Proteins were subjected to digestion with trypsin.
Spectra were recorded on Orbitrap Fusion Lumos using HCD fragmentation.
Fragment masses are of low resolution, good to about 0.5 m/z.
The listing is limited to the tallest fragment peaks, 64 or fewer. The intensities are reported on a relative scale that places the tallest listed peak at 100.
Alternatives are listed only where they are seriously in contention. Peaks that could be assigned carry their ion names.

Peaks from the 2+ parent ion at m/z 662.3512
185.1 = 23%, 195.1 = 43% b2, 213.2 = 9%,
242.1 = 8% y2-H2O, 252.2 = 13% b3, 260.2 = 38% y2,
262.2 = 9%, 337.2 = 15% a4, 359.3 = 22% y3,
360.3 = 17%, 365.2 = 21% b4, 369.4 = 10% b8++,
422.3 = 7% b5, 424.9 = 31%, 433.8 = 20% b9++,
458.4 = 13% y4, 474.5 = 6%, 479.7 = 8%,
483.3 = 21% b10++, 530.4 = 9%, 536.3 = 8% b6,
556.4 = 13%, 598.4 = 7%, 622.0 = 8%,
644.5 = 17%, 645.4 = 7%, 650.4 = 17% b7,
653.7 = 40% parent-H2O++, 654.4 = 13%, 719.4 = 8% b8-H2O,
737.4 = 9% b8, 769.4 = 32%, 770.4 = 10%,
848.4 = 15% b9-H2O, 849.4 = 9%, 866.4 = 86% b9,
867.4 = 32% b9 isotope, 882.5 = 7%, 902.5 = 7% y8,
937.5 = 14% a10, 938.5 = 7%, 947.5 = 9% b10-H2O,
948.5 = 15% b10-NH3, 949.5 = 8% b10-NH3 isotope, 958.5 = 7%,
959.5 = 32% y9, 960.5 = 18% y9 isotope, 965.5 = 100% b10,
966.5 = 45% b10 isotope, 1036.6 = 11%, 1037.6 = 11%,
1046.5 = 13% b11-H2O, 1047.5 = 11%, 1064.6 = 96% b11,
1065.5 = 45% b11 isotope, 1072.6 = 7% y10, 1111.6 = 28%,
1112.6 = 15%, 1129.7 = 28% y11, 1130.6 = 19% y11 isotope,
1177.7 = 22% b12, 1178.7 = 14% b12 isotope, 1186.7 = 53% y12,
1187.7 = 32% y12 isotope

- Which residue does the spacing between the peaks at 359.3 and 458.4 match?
  Gap of 99.1 observed, consistent with residue mass 99.1 for valine (V).

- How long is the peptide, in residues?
  Residues: 13.

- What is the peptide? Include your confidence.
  {"HGGIGNNSEVVIK": "very high, 99%"}

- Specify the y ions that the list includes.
  y2, y3, y4, y8, y9, y10, y11 and y12.

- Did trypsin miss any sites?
  None were missed.

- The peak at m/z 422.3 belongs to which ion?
  Ion: b5. m/z: 422.3. Corresponds to the first 5 residues (HGGIG), charge 1+.